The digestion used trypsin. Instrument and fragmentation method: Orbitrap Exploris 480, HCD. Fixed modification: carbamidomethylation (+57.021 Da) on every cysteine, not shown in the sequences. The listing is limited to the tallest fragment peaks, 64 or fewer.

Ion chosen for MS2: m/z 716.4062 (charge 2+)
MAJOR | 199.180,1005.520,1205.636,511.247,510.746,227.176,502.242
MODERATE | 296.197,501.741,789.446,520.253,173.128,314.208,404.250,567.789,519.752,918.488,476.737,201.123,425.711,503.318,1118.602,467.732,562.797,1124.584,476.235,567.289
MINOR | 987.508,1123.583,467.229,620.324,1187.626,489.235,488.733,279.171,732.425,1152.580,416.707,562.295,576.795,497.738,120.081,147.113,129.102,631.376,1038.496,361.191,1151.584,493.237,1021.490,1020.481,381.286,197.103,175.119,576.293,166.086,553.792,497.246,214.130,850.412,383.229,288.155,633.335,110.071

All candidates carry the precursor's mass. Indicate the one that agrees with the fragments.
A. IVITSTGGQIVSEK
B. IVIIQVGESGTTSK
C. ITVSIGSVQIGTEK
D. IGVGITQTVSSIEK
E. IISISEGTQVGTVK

E, peptide IISISEGTQVGTVK. The counts of b and y ions that match are 4 for A, 3 for B, 4 for C, 1 for D and 12 for E.

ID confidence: confident, 99%
Fragment assignments: 147.11 -> y1+; 404.25 -> y4+; 503.32 -> y5+; 631.38 -> y6+; 732.43 -> y7+; 789.45 -> y8+; 918.49 -> y9+; 1005.52 -> y10+; 1118.60 -> y11+; 1205.64 -> y12+; 227.18 -> b2+; 314.21 -> b3+; 129.10 -> y1-H2O+; 987.51 -> y10-H2O+; 1187.63 -> y12-H2O+; 296.20 -> b3-H2O+; 199.18 -> a2+; 173.13 -> internal-IS-CO; 201.12 -> internal-IS; 288.16 -> internal-SIS